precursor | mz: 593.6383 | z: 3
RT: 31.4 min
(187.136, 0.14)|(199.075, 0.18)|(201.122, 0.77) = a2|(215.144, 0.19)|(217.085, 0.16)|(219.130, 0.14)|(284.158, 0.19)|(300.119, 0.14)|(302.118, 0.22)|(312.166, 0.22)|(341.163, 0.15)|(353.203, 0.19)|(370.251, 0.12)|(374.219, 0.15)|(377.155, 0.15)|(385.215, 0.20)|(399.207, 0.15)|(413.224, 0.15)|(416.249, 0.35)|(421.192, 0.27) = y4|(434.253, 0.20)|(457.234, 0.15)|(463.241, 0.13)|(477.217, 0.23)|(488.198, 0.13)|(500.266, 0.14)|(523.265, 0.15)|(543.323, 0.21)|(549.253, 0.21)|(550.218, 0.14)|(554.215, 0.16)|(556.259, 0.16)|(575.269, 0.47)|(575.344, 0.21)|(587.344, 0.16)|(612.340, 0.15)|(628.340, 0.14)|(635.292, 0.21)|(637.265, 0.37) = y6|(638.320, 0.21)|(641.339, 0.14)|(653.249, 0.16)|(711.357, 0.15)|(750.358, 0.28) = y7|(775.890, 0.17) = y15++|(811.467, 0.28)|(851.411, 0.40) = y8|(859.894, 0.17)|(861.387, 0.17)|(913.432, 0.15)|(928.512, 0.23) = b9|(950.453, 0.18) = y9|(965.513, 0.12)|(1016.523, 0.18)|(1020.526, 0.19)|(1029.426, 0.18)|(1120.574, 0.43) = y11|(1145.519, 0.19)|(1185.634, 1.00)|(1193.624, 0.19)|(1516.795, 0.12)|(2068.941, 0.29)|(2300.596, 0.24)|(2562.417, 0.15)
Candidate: DITDTLVAVTISEGAHH (fairly high)
Mods: none
Formula: C76H123N21O28
Monoisotopic mass: 1777.8846 Da
Error: +4.7 ppm
Intensity explained: 22%
Cleavages seen: 7 of 16
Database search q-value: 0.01
Protein: Lysosomal Pro-X carboxypeptidase (PRCP, P42785)
Location: 440-456
Taxon: Homo sapiens
Stretches of unproven order: D1-I2, T3-L6, V7-A8, S12-E13, G14-H17

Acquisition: Material from Homo sapiens was analysed. Experimental condition: run type: fraction series; strain: IHW09013; material: HLA-homozygous B lymphoblastoid cells; medium: RPMI with 15% fetal bovine serum and sodium pyruvate; extract: HLA-DQ-bound peptides (SPVL3 antibody affinity eluate); fraction: RP-HPLC fraction 23. Enzyme: none (no digestion step). Spectra were acquired on TripleTOF 5600.